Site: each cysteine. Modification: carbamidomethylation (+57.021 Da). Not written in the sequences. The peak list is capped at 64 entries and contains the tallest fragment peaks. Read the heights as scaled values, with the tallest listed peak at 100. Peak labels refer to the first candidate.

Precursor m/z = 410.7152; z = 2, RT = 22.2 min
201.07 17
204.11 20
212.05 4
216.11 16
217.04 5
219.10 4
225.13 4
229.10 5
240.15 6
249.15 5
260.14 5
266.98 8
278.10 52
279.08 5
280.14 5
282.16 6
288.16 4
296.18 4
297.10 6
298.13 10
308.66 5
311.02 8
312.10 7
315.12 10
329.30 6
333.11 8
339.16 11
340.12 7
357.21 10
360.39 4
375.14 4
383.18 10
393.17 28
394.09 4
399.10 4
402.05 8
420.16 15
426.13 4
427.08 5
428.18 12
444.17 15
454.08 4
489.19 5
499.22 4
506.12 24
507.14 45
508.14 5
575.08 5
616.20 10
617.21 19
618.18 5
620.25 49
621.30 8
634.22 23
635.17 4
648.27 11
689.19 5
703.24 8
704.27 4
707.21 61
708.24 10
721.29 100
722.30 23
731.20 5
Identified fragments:
y2+: 278.10
y3+: 393.17
y4+: 506.12
y5+: 634.22
y6+: 721.29
b3+: 315.12
b4+: 428.18
y3-H2O+: 375.14
y4-NH3+: 489.19
y5-NH3+: 617.21
y6-H2O+: 703.24
b3-H2O+: 297.10
b3-NH3+: 298.13
y3+ 13C: 394.09
y5-NH3+ 13C: 618.18
y5+ 13C: 635.17
y6+ 13C: 722.30
Proposed sequence: VSQLDMK, secure, 99%
Mods: none | Bond coverage: 5 of 6 | Taxon: Bacillus subtilis

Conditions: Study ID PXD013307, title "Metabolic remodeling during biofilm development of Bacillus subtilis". The biological source of the sample is Bacillus subtilis subsp. subtilis NCIB 3610 = ATCC 6051 = DSM 10. Sample conditions: strain: NCIB 3610; material: pellicle biofilm cells; time: 28 h. Protein cleavage by trypsin. Method used for fragmentation: HCD. The fragment scans are low resolution (about ±0.5 m/z).